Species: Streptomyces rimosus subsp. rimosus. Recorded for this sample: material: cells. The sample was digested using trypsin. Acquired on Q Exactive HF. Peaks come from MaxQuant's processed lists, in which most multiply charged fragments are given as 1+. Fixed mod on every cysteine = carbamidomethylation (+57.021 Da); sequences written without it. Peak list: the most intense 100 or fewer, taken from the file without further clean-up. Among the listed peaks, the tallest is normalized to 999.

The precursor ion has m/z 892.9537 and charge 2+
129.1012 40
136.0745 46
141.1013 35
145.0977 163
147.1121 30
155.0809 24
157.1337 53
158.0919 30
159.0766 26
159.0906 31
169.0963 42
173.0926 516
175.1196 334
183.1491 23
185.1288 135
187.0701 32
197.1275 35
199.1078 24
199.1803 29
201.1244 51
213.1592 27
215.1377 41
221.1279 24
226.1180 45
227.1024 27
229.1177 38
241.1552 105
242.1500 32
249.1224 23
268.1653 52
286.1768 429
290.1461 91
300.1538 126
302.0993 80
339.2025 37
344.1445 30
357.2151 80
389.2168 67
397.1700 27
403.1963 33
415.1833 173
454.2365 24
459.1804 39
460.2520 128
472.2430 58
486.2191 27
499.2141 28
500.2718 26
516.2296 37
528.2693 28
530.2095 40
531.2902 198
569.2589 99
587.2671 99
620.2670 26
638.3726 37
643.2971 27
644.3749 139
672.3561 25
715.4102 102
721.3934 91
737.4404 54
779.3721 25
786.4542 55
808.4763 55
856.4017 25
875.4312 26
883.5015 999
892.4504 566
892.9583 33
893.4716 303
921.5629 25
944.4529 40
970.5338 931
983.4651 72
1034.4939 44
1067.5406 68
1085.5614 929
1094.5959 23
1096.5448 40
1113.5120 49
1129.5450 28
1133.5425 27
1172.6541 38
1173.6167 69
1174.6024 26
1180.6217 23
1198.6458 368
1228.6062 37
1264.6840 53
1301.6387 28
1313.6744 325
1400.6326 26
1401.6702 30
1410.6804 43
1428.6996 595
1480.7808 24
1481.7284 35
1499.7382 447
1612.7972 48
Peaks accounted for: y_1 +R = 175.12; y_2 +D = 290.15; y_3 +V = 389.22; y_4 +A = 460.25; y_5 +A = 531.29; y_6 +L = 644.37; y_7 +A = 715.41; y_8 +A = 786.45; y_9 +P = 883.50; y_10 +S = 970.53; y_11 +D = 1085.56; y_12 +L = 1198.65; y_13 +D = 1313.67; y_14 +D = 1428.70; y_15 +A = 1499.74; b_2 +TA = 173.09; b_3 +L = 286.18; b_4 +A = 357.22; b_5 +D = 472.24; b_6 +D = 587.27; y_1-NH3 = 158.09; y_14-H2O = 1410.68; y_15-H2O = 1481.73; b_2-H2O = 155.08; b_3-H2O = 268.17; b_4-H2O = 339.20; b_6-H2O = 569.26; a_2 = 145.10; p^2 = 892.96; internal-PA-CO = 141.10; internal-AL-CO = 157.13; internal-AD-CO = 159.08; internal-PA = 169.10; internal-AL = 185.13; internal-AD = 187.07; internal-DL-CO = 201.12; internal-DL = 229.12; internal-AAV = 242.15; internal-LAD = 300.15; internal-ADD = 302.10; internal-DDL = 344.14; internal-LADD = 415.18
First choice: TALADDLDSPAALAAVDR
P(correct): 99%
Error: -1.3 ppm | Share of listed intensity explained: 74% | Backbone bonds with an ion: 16 of 17 | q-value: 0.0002 | Observed mass: 1783.893 Da | Stretches of unproven order: T1-A2